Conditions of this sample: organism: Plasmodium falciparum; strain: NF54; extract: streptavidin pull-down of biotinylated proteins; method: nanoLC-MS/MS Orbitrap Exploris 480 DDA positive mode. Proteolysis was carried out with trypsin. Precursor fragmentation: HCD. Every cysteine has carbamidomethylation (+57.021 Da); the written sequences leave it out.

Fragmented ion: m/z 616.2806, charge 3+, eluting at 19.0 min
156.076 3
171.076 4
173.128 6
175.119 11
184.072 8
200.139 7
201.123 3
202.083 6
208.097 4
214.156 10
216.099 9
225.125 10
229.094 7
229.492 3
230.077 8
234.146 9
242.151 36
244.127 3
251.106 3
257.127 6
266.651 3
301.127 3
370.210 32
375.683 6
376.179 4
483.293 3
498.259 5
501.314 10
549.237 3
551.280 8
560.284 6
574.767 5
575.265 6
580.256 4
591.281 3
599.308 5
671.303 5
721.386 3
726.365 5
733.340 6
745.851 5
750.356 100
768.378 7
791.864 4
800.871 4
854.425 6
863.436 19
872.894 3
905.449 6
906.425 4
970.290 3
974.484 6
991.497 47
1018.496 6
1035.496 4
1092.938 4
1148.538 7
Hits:
* NDQNNINEHYEELSK - 90%
Formula: C76H115N23O31 | Calculated monoisotopic mass: 1845.8129 Da | Mass error: +3.8 ppm | Explained intensity: 33% | Order not shown by the fragments: N1-D2, Q3-I6, N7-E8, Y10-L13, S14-K15
Annotation:
202.083	a_2
230.077	b_2
234.146	y_2
375.683	y_6-H2O 2+
376.179	y_6-NH3 2+
574.767	y_9 2+
575.265	y_9 2+ isotope
750.356	y_6-H2O
768.378	y_6
800.871	y_13-NH3 2+
905.449	y_7
1148.538	y_9
Further peaks fit a co-eluting peptide: IQQIPNNYSR [z=2] - y_1 175.119, b_2 242.151, b_3 370.210, b_4 483.293, y_7 863.436, y_8 991.497